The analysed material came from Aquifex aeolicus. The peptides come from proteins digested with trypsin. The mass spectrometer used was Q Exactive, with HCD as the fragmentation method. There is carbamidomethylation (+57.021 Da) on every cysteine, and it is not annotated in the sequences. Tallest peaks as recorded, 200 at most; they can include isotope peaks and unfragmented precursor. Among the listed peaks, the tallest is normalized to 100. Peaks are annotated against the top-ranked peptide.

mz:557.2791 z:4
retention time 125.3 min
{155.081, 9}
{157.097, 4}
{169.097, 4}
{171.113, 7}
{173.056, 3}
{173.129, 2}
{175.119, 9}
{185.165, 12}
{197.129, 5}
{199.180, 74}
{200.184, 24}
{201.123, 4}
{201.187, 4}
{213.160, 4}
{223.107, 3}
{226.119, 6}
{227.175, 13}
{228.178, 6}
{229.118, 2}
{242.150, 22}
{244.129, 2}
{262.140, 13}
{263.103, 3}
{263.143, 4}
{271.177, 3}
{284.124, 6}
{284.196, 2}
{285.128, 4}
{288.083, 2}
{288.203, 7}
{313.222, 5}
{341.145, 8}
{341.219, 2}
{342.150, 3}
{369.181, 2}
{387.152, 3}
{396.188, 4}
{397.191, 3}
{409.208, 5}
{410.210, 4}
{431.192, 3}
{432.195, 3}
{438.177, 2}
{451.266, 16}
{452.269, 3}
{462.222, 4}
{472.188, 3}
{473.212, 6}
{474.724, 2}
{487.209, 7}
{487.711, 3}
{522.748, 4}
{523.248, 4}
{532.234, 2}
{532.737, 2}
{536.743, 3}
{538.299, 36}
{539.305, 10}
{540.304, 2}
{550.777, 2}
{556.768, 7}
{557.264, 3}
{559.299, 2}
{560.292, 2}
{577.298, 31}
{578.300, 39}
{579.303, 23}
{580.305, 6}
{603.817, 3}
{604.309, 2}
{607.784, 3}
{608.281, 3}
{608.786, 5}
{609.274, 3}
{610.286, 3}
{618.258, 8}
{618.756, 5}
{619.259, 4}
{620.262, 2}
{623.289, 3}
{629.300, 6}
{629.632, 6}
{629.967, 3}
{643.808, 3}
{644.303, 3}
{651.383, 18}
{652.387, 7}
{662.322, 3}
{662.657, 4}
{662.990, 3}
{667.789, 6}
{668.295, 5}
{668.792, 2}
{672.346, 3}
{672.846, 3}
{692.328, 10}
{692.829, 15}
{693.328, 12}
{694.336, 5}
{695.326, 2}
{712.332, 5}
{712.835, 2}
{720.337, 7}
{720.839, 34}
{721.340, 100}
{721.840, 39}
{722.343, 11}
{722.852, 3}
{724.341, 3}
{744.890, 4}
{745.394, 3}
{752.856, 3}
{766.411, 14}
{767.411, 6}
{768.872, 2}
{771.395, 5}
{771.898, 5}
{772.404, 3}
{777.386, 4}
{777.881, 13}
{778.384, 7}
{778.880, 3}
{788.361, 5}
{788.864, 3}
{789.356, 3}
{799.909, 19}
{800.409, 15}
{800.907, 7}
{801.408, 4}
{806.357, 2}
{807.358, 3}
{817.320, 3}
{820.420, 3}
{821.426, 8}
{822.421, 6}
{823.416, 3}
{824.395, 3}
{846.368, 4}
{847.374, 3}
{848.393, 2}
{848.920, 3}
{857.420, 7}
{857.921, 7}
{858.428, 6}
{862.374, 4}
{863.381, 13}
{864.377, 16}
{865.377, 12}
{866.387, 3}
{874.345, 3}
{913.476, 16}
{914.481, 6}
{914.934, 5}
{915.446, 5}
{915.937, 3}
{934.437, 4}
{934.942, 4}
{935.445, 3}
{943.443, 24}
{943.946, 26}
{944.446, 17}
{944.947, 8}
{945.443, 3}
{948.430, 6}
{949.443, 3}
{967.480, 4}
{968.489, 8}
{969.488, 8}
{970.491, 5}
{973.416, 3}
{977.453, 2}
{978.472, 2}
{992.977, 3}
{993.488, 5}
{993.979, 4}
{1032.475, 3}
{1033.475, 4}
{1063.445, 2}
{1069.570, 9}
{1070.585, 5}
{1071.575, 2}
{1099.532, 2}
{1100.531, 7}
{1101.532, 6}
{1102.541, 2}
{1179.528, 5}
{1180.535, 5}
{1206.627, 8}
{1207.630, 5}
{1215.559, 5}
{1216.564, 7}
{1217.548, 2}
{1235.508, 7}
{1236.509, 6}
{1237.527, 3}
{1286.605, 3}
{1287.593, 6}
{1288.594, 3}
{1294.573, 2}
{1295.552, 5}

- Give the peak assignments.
  y1 (175.119), y2 (288.203), y3 (451.266), y4 (538.299), y5 (651.383), y6 (766.411), y7 (913.476), y9 (1069.570), y10 (1206.627), y10++ (603.817), y11++ (672.346), y13++ (771.395), y14++ (799.909), y15++ (857.420), y16++ (914.934), y16+++ (610.286), y17++ (943.443), y17+++ (629.300), y18++ (992.977), y18+++ (662.322), b3 (242.150), b4 (341.219), b13++ (607.784), b16++ (788.361), y2-NH3 (271.177), y17-H2O++ (934.437), a4 (313.222), int(GDD) (288.083), int(VGDD) (387.152), y3 isotope (452.269), y4 isotope (539.305), y4 2nd isotope (540.304), b13++ isotope (608.281), y17+++ isotope (629.632), y17+++ 2nd isotope (629.967), y5 isotope (652.387), y18+++ isotope (662.657), y18+++ 2nd isotope (662.990), y11++ isotope (672.846), y6 isotope (767.411), y13++ isotope (771.898), y13++ 2nd isotope (772.404), b16++ isotope (788.864), y14++ isotope (800.409), y14++ 2nd isotope (800.907), y14++ 3rd isotope (801.408), y15++ isotope (857.921), y15++ 2nd isotope (858.428), y7 isotope (914.481), y17-H2O++ isotope (934.942), y17-H2O++ 2nd isotope (935.445), y17++ isotope (943.946), y17++ 2nd isotope (944.446), y17++ 3rd isotope (944.947), y10 isotope (1207.630)

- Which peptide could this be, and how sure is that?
  AGLVGDDGPTHHGVFDLSYLR
Match confidence: 99%
Also possible: none

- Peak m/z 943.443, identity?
  m/z 943.443 is y17++: the last 17 residues (GDDGPTHHGVFDLSYLR), charge 2+.

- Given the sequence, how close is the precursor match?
  +0.3 ppm, based on a calculated m/z of 557.2789.

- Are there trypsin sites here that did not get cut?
  Missed sites: 0.

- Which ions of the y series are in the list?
  y1, y2, y3, y4, y5, y6, y7, y9, y10, y11, y13, y14, y15, y16, y17 and y18.